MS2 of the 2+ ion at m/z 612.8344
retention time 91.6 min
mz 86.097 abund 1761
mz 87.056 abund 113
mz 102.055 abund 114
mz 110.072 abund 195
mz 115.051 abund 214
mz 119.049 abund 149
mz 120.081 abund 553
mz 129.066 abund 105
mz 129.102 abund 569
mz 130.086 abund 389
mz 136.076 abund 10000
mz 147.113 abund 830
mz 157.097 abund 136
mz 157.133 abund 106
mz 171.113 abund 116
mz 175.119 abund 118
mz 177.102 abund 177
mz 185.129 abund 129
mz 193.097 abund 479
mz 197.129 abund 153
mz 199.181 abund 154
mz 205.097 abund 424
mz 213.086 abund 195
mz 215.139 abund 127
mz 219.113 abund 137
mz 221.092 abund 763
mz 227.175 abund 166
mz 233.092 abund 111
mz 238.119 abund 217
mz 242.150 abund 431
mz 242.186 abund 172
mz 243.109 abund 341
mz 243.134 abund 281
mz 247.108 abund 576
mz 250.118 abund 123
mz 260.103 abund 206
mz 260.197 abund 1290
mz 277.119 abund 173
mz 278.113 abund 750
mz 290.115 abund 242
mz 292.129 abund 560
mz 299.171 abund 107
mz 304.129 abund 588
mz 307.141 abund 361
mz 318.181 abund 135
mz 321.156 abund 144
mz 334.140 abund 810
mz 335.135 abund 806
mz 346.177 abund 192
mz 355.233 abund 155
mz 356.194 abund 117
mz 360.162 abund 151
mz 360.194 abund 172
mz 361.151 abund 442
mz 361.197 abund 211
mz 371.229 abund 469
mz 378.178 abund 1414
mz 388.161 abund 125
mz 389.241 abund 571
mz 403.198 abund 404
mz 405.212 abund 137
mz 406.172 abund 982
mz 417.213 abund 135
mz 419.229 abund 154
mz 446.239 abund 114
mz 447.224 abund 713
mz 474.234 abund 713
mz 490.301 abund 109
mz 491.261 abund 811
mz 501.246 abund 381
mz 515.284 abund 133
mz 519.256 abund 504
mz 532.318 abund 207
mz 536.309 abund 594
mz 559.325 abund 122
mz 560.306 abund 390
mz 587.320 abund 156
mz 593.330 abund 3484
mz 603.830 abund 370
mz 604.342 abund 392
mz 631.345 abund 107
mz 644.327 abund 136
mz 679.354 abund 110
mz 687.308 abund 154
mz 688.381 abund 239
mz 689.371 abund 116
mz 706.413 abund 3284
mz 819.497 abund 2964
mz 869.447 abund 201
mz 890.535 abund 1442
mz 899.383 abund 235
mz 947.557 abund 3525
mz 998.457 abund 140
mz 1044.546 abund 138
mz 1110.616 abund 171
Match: GGYGALLGFELK - 0.60; or GGYGALIGFELK - 0.35
The sequence fits with Ile and with Leu.
Labelled peaks under the best match: {"86.097": "L/I immonium", "87.056": "a2", "102.055": "E immonium", "115.051": "b2", "120.081": "F immonium", "129.066": "internal GA", "129.102": "y1-H2O", "130.086": "y1-NH3", "136.076": "Y immonium", "147.113": "y1", "157.133": "internal AL-CO", "171.113": "internal LG", "177.102": "internal GF-CO", "185.129": "internal AL", "193.097": "internal GY-CO", "199.181": "internal LL-CO", "205.097": "internal GF", "215.139": "internal EL-CO", "221.092": "internal GY", "227.175": "internal LL", "242.150": "internal GAL", "242.186": "y2-H2O", "243.134": "internal EL", "250.118": "a3", "260.103": "b3-H2O", "260.197": "y2", "277.119": "internal FE", "278.113": "b3", "292.129": "internal YGA", "307.141": "a4", "318.181": "internal LGF", "334.140": "internal GFE", "335.135": "b4", "355.233": "internal GALL", "371.229": "y3-H2O", "378.178": "a5", "388.161": "b5-H2O", "389.241": "y3", "405.212": "internal YGAL", "406.172": "b5", "447.224": "internal LGFE", "491.261": "a6", "501.246": "b6-H2O", "519.256": "b6", "536.309": "y4", "593.330": "y5", "603.830": "precursor-H2O²⁺", "706.413": "y6", "819.497": "y7", "890.535": "y8", "947.557": "y9", "1110.616": "y10"}

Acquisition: Sample from Methylocystis hydrogenophila. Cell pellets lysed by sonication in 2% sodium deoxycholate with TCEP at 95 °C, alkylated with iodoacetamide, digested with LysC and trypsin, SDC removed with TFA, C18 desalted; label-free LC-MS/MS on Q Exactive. Proteolytic enzyme: trypsin. These spectra were measured on Q Exactive.